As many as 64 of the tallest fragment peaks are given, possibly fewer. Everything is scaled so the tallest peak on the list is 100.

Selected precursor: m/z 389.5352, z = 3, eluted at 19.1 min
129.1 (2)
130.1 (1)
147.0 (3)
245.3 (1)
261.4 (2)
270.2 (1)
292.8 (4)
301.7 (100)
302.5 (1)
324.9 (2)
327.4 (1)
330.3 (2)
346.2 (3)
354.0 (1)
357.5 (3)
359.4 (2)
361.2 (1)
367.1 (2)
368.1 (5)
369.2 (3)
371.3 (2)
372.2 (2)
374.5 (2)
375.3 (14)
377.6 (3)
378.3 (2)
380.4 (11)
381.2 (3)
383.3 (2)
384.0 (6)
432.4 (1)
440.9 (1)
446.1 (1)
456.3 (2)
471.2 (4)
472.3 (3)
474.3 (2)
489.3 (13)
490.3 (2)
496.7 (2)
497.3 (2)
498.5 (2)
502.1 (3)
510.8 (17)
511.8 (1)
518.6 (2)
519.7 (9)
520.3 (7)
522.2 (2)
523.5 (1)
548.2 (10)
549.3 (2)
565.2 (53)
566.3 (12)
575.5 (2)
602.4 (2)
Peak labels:
- 301.7: y5++
- 565.2: b4
- 510.8: b8++
- 489.3: y4
- 566.3: b4 M+1
- 548.2: b4-NH3
- 147.0: y1
- 490.3: y4 M+1
- 549.3: b4-NH3 M+1
First choice: (+43.01)-SRYDLGREK (prob. 90%)
Modified residues: carbamylation on the N-terminus
Theoretical neutral mass: 1165.5840 Da
Precursor mass error: -0.2 ppm
Share of listed intensity explained: 61%
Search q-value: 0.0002
Source protein: Valine--tRNA ligase (valS, Q05873)
Organism: Bacillus subtilis
Residues whose order the peaks leave open: S1-D4, G6-E8

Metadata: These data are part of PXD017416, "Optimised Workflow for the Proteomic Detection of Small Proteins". The analysed material came from Bacillus subtilis subsp. subtilis str. 168. Sample details: strain: 168 trp+; material: cells; extract: Lys-C digest; method: LTQ Orbitrap Elite, CID. Ions fragmented via CID. Fragment m/z values are accurate only to about 0.5.